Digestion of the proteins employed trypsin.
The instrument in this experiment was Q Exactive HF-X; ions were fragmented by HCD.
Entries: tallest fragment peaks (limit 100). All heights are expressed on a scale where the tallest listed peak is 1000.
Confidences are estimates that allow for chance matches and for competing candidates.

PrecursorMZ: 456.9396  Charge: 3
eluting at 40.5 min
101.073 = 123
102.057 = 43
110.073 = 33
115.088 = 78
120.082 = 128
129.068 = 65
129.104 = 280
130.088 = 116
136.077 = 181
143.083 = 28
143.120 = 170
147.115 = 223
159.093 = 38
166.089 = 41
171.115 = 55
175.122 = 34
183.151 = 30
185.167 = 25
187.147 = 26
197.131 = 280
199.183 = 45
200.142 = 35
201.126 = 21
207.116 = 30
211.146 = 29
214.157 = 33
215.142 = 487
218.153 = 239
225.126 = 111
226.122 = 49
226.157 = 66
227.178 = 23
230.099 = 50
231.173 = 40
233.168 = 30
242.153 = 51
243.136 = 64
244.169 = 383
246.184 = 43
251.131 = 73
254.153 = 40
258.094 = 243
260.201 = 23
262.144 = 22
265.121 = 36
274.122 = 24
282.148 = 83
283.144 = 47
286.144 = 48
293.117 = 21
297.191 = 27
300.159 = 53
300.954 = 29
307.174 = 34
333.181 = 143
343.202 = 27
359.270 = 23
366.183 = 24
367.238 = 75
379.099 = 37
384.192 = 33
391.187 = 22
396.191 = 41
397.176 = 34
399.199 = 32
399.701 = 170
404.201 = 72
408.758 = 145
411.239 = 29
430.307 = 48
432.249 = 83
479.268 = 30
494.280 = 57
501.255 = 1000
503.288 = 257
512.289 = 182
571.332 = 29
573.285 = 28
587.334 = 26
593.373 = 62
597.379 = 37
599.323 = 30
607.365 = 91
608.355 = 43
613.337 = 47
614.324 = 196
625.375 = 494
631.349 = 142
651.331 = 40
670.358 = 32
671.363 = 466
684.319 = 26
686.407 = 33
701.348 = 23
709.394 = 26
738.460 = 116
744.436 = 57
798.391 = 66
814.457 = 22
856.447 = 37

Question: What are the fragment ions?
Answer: 147.115 y1+ | 218.153 y2+ | 333.181 y3+ | 432.249 y4+ | 503.288 y5+ | 631.349 y6+ | 744.436 y7+ | 226.157 b2+ | 411.239 b4+ | 512.289 b5+ | 625.375 b6+ | 738.460 b7+ | 129.104 y1-H2O+ | 130.088 y1-NH3+ | 200.142 y2-H2O+ | 201.126 y2-NH3+ | 613.337 y6-H2O+ | 614.324 y6-NH3+ | 307.174 y6-H2O++ | 494.280 b5-H2O+ | 607.365 b6-H2O+ | 597.379 a6+ | 283.144 int. PNA | 286.144 int. AVD | 384.192 int. PNAT | 101.073 imm. Q

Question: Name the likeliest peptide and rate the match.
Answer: KPNATILQAVDAK
Est. probability: 0.99

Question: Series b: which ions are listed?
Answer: b2, b4, b5, b6 and b7.

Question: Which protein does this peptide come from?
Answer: Nucleoside hydrolase (KII88_09260, A0AB35G1V9, Leuconostoc gelidum), residues 286 to 298 (shared; other genes: 2).

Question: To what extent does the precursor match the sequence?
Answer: Calc. m/z 456.9330, error +14.4 ppm.